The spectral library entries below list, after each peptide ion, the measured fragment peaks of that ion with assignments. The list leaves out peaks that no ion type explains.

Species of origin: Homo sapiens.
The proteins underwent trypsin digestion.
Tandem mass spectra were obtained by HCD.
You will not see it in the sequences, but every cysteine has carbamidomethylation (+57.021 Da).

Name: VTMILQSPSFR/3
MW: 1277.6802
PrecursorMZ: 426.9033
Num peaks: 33
157.098 14 internal SP-CO
173.129 16 a2
175.120 17 y1
183.114 8 b2-H2O
185.093 5 internal SP
199.181 6 internal IL-CO
201.124 12 b2
205.101 13 internal TM-CO
217.138 29 internal MI-CO
227.176 5 internal IL
233.096 19 internal TM
242.151 7 internal LQ
245.133 13 internal MI
253.641 24 y4++
305.162 6 y2-NH3
314.154 40 b3-H2O
322.188 8 y2
332.165 18 b3
346.181 14 internal TMI
409.221 33 y3
417.254 13 a4
445.249 23 b4
459.265 6 internal TMIL
488.264 6 y4-H2O
489.249 11 y4-NH3
506.274 100 y4
575.294 6 y5-H2O
593.306 60 y5
703.355 19 y6-H2O
704.346 17 y6-NH3
721.365 18 y6
816.438 15 y7-H2O
834.449 15 y7
Confidence: 0.99

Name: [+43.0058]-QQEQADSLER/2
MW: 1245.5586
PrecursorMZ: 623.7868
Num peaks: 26
101.071 30 imm. Q
102.055 8 imm. E
144.077 29 a1
172.072 78 b1
175.119 49 y1
240.098 31 internal QE-H2O
258.109 12 internal QE
283.104 31 b2-NH3
287.135 9 y2-NH3
300.130 11 b2
304.162 17 y2
412.146 13 b3-NH3
417.245 12 y3
504.278 90 y4
529.249 10 y9-H2O++
619.305 56 y5
672.331 7 y6-H2O
690.342 100 y6
800.391 12 y7-H2O
801.375 29 y7-NH3
818.401 82 y7
929.432 15 y8-H2O
947.443 64 y8
1057.490 10 y9-H2O
1058.474 16 y9-NH3
1075.503 51 y9
Confidence: 0.99

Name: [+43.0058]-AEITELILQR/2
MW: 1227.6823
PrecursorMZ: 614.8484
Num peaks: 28
101.071 6 imm. Q
102.055 25 imm. E
115.050 87 b1
175.119 53 y1
197.129 8 internal IT-H2O
215.139 28 internal IT
231.097 18 internal TE
242.150 8 internal LQ
243.134 19 internal EI
244.093 60 b2
286.151 13 y2-NH3
303.177 18 y2
326.171 20 internal EIT-H2O
329.182 7 a3
344.182 24 internal EIT
356.218 12 internal ELI
357.178 17 b3
399.235 15 y3-NH3
416.261 37 y3
440.214 20 b4-H2O
458.222 8 b4
529.346 40 y4
569.256 12 b5-H2O
642.430 48 y5
753.461 6 y6-H2O
771.472 45 y6
872.521 100 y7
985.606 24 y8
Confidence: 0.99

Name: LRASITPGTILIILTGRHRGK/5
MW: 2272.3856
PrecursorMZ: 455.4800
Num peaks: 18
238.117 8 internal TPG-H2O
256.128 14 internal TPG
321.701 36 b6++
369.210 10 internal ITPG
406.234 17 y7++
428.260 20 b4
462.777 93 y8++
513.349 50 a5
519.320 79 y9++
541.347 83 b5
544.672 38 y15+++
545.009 52 y15+++ isotope
575.860 100 y10++
632.402 74 y11++
642.392 39 b6
739.467 47 y13++
758.980 11 y14-H2O++
767.981 68 y14++
Confidence: 0.90

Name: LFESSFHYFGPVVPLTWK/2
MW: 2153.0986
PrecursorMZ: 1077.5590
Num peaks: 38
110.072 4 imm. H
147.113 8 y1
159.092 10 imm. W
183.150 4 internal PL-CO
211.144 7 internal PL
233.165 6 a2
260.140 4 internal TW-CO
261.161 7 b2
288.135 5 internal TW
294.182 11 internal PLT-H2O
312.192 14 internal PLT
333.193 29 y2
434.241 28 y3
498.273 4 internal PLTW
626.368 9 y5-H2O
644.378 100 y5
693.330 4 b6-H2O
722.394 6 y12++
743.448 10 y6
820.401 10 a7
848.396 22 b7
882.960 4 y15++
883.462 6 y15++ isotope
939.573 8 y8
947.480 4 y16++
983.464 7 a8
996.594 17 y9
1011.458 24 b8
1068.555 4 parent-H2O++
1143.659 18 y10
1158.528 16 b9
1215.551 11 b10
1306.723 12 y11
1411.674 10 b12
1443.783 7 y12
1444.785 7 y12 isotope
1510.741 28 b13
1511.743 29 b13 isotope
Confidence: 0.99